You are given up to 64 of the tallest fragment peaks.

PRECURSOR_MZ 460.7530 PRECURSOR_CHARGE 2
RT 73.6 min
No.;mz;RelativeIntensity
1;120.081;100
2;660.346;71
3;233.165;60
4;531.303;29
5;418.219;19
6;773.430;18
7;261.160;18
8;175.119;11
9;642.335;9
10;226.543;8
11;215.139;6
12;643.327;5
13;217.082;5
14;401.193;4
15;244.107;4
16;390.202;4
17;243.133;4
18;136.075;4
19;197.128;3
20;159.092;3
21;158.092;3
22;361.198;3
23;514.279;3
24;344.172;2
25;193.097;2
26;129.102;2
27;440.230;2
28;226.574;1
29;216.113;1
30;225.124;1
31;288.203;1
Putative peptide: FLEIGWR (near certain)
Mods: none; Calculated mass: 919.4916 Da; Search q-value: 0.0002; Protein match: Short-chain dehydrogenase (Ferpe_0485, H9UAT0); Protein positions: 26-32; Precursor neutral mass: 919.491 Da
Annotation: imm(F) (120.08) | y5 (660.35) | a2 (233.17) | y4 (531.30) | y3 (418.22) | y6 (773.43) | b2 (261.16) | y1 (175.12) | y5-H2O (642.34) | internal-LE-CO (215.14) | y3-NH3 (401.19) | internal-GW (244.11) | b3 (390.20) | internal-LE (243.13) | imm(W) (159.09) | y1-NH3 (158.09) | y2 (361.20) | y4-NH3 (514.28) | y2-NH3 (344.17) | internal-GW-CO (216.11) | internal-LE-H2O (225.12)

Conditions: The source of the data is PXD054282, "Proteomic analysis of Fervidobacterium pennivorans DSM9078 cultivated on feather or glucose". Sample species: Fervidobacterium pennivorans DSM 9078. Sample details: strain: DSM 9078; genome: CP003260. Proteins were subjected to digestion with trypsin. For these measurements the instrument was Orbitrap Exploris 480.